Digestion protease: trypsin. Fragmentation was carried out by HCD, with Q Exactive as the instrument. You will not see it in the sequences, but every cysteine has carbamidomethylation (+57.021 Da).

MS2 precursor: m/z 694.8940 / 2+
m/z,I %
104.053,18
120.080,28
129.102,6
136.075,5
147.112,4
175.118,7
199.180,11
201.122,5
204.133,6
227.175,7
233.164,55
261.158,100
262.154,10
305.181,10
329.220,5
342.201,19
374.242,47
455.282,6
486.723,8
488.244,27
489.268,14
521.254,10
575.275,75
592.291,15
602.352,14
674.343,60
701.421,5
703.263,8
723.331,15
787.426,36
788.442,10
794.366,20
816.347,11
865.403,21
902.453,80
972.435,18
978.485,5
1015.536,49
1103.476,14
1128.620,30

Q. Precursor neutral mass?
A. (m/z − 1.00728) × 2 = 1387.773 Da.

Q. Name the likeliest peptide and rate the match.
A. LFLLDLVSPESR - firm

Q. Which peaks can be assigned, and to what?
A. 120.080 immonium F; 175.118 y1+; 199.180 int. LL-CO; 227.175 int. LL; 233.164 a2+; 261.158 b2+; 342.201 int. LLD; 374.242 b3+; 455.282 int. LLDL; 488.244 y4+; 489.268 int. FLLD; 575.275 y5+; 602.352 b5+; 674.343 y6+; 787.426 y7+; 902.453 y8+; 1015.536 y9+; 1128.620 y10+

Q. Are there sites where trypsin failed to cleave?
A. Missed cleavages: none.

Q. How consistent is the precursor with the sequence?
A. m/z calculated: 694.8928. Resulting error: +1.7 ppm.

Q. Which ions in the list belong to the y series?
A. y1, y4, y5, y6, y7, y8, y9 and y10.